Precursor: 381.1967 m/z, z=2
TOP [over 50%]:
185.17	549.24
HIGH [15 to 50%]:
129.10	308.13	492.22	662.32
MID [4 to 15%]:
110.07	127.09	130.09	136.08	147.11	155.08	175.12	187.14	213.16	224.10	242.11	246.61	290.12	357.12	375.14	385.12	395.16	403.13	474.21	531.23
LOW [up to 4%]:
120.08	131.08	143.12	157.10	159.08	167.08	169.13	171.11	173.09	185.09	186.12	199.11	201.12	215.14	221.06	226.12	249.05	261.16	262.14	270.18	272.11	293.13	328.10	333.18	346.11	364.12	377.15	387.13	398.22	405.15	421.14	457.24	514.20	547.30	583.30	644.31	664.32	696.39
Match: VLGPSC(cm)K (0.99)
Modified residues: carboxymethylation on C6 | Chemical formula: C32H56N8O11S | Mass error: -0.1 ppm | Share of listed intensity explained: 80% | Cleavages seen: 6 of 6 | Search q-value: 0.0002 | Protein: Gamma-adducin (ADD3, Q9UEY8) | Protein positions: 281-287
Fragment annotation: internal GP-CO at 127.09, y1-H2O at 129.10, y1-NH3 at 130.09, internal LG-CO at 143.12, y1 at 147.11, internal GP at 155.08, internal PS-CO at 157.10, internal PS-H2O at 167.08, internal LG at 171.11, internal PS at 185.09, a2 at 185.17, b2 at 213.16, internal SC(cm)-CO at 221.06, internal GPS-H2O at 224.10, internal GPS at 242.11, y4++ at 246.61, internal SC(cm) at 249.05, b3 at 270.18, y2-H2O at 290.12, y2 at 308.13, internal PSC(cm)-H2O at 328.10, internal PSC(cm) at 346.11, y3-H2O at 377.15, y3 at 395.16, internal GPSC(cm) at 403.13, y4-H2O at 474.21, y4 at 492.22, y5-H2O at 531.23, y5 at 549.24, y6-H2O at 644.31, y6 at 662.32

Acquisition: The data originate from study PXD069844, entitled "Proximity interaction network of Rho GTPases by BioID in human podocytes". Taxon: Homo sapiens. The sample: material: immortalized podocytes, streptavidin pulldown; treatment: BioID bait Rac1; genotype: wild type. Digest: trypsin. Mass spectrometer: Orbitrap Fusion.